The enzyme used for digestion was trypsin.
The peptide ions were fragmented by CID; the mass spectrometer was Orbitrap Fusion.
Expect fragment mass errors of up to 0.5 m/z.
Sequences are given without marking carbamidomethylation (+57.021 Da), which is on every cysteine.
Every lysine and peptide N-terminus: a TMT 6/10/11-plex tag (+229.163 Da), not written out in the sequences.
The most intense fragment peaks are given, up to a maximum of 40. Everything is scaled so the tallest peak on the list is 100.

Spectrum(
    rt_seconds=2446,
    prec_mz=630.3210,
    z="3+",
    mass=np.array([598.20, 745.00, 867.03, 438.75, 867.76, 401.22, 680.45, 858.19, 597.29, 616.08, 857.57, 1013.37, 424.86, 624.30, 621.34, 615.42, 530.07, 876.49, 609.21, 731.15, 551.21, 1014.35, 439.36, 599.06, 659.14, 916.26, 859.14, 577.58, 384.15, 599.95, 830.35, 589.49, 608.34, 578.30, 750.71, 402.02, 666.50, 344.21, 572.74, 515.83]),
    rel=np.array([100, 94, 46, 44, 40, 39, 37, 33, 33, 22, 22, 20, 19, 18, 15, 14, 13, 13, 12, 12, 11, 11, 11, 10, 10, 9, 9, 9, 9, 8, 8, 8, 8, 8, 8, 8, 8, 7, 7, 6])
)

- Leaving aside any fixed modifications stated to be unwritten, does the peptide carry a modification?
  Nope.

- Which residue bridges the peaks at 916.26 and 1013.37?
  For a gap of 97.11, the match is proline (P), with residue mass 97.05.

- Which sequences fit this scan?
  CKEPGAEEEPER
Probability: 99%
Alternative assignments: none close

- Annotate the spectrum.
  384.15 y3-NH3, 401.22 y3, 402.02 y3 13C, 438.75 b3(2+), 515.83 b5(2+), 530.07 y4, 551.21 b6(2+), 616.08 b7(2+), 624.30 prec-H2O(3+), 659.14 y5, 680.45 b8(2+), 745.00 b9(2+), 750.71 y11(2+), 858.19 b11(2+), 876.49 b3, 916.26 y8, 1013.37 y9, 1014.35 y9 13C

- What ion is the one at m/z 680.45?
  The ion b8(2+) accounts for m/z 680.45: the first 8 residues (CKEPGAEE), charge 2+.

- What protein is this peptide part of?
  ubiquitinyl hydrolase 1 (PAPYR_3697, A0ABQ8UU85), residues 277 to 288.

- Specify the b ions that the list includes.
  b3, b5, b6, b7, b8, b9 and b11.

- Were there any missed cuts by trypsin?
  1 in total, after K2.